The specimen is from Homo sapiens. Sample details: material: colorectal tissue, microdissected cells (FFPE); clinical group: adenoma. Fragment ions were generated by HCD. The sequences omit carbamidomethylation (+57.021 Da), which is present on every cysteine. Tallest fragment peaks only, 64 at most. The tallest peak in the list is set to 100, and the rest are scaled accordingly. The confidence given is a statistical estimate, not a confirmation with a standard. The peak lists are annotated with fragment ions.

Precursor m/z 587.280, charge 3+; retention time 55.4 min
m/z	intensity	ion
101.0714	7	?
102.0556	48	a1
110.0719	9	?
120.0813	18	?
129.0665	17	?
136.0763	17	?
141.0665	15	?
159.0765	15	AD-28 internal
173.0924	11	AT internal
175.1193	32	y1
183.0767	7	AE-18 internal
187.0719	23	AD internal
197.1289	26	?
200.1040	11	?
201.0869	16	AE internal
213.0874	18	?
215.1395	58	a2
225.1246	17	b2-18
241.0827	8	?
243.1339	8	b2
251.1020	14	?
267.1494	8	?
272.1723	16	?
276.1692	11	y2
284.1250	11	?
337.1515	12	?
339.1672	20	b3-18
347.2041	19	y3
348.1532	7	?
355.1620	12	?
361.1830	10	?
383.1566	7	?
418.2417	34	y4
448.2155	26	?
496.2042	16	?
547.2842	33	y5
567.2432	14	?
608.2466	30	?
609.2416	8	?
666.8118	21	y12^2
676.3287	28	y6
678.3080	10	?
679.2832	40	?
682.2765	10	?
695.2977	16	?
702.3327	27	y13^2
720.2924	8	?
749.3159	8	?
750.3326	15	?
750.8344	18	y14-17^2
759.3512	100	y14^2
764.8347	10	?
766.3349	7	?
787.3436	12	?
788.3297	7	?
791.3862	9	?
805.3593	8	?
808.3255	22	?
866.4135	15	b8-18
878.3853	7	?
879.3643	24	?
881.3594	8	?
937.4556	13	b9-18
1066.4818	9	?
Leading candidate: EINANRADAEEEAATR 0.99
Modified residues: none
Formula: C69H114N24O30
Calculated monoisotopic mass: 1758.8133 Da
Explained intensity: 50%
Backbone bonds with an ion: 9 of 15
Species: Homo sapiens